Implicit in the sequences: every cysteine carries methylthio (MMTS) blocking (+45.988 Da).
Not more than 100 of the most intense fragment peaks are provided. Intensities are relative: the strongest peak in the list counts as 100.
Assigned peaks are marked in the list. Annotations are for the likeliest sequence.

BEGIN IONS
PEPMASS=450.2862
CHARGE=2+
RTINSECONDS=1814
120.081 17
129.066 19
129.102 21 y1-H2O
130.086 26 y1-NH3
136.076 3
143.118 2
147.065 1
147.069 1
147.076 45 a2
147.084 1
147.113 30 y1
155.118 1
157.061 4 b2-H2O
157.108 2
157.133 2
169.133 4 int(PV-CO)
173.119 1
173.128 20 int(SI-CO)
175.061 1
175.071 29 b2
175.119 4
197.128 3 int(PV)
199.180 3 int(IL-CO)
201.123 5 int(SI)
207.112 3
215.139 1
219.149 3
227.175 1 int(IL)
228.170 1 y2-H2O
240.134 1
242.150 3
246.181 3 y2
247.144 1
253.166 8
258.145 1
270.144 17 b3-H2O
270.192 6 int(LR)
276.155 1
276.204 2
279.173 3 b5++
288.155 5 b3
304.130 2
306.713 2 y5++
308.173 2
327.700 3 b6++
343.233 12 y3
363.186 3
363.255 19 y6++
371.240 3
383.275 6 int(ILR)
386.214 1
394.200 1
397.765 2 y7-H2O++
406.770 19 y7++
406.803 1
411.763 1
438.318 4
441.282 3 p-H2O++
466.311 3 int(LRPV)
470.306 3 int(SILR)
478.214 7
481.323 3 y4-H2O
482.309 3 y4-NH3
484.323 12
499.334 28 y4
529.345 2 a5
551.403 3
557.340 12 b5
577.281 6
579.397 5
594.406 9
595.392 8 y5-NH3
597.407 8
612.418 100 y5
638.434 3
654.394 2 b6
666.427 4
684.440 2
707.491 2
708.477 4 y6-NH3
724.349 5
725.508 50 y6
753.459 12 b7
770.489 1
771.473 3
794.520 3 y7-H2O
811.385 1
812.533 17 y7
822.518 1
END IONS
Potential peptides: {"SSILRPVK": "99%"}
Modifications: none
Formula: C40H74N12O11
Calculated mass: 898.5600 Da
Explained intensity: 76%
Backbone bonds with an ion: 7 of 7
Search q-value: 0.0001

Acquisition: The sample material stems from Marchantia polymorpha. The protein sample was treated with trypsin for digestion. Measured on Orbitrap Exploris 480 (HCD).